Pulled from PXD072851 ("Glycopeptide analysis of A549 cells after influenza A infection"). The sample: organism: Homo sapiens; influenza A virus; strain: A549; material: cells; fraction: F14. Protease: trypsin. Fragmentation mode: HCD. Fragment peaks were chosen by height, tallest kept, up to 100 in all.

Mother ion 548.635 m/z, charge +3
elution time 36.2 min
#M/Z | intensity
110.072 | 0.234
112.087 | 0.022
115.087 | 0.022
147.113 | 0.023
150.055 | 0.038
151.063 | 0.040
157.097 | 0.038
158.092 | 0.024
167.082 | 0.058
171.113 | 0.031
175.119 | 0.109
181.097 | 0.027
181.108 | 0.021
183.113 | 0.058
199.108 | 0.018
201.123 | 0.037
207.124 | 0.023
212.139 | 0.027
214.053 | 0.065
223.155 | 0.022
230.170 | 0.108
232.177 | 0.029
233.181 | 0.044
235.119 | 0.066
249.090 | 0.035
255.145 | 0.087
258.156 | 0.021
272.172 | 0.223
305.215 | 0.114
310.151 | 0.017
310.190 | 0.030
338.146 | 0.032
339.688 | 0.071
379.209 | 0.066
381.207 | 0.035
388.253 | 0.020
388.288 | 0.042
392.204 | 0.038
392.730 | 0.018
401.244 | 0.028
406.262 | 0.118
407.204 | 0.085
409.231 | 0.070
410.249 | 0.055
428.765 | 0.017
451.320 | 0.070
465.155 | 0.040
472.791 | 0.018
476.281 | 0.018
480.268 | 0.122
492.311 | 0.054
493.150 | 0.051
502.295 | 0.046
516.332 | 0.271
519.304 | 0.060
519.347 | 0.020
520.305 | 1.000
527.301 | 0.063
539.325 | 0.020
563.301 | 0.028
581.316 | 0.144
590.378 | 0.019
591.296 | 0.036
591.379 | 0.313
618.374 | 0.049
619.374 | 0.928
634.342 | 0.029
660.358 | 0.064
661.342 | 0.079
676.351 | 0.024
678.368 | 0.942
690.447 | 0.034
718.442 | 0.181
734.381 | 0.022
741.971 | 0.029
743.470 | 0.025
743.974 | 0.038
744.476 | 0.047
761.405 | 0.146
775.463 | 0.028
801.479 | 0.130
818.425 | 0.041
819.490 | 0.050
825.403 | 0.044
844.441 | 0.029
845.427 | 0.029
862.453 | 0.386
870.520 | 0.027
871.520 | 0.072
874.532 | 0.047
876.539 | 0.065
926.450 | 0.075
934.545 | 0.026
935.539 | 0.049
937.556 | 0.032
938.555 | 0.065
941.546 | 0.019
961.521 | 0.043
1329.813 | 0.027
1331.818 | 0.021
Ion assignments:
mz,ion
175.12,y1
272.17,y2
409.23,y3
480.27,y4
581.32,y5
678.37,y6
339.69,y6 2+
825.40,y7
926.45,y8
406.26,b1
520.31,b2
619.37,b3
718.44,b4
819.49,b5
158.09,y1-NH3
255.15,y2-NH3
392.20,y3-NH3
563.30,y5-H2O
660.36,y6-H2O
661.34,y6-NH3
761.41,y7-CH4SO
862.45,y8-CH4SO
961.52,y9-CH4SO
502.30,b2-H2O
801.48,b5-H2O
492.31,a2
591.38,a3
690.45,a4
527.30,prec-CH4SO 3+
171.11,PT-CO internal
181.10,PT-H2O internal
183.11,VT-H2O internal
199.11,PT internal
201.12,VT internal
207.12,HP-CO internal
235.12,HP internal
249.09,TM[Oxidation] internal
310.15,TAH internal
407.20,PTAH internal
110.07,H immonium
112.09,R-NH3 immonium
305.22,cleaved tag
Interpretation: [TMTpro]-TNVVTM[Oxidation]PTAHPR (0.99)
Formula: C64[13C]7H119N19[15N]2O21S; Theoretical neutral mass: 1642.8786 Da; Bonds covered: 11 of 11; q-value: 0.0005; Protein: Treacle protein (TCOF1, Q13428); Residues: 1019-1030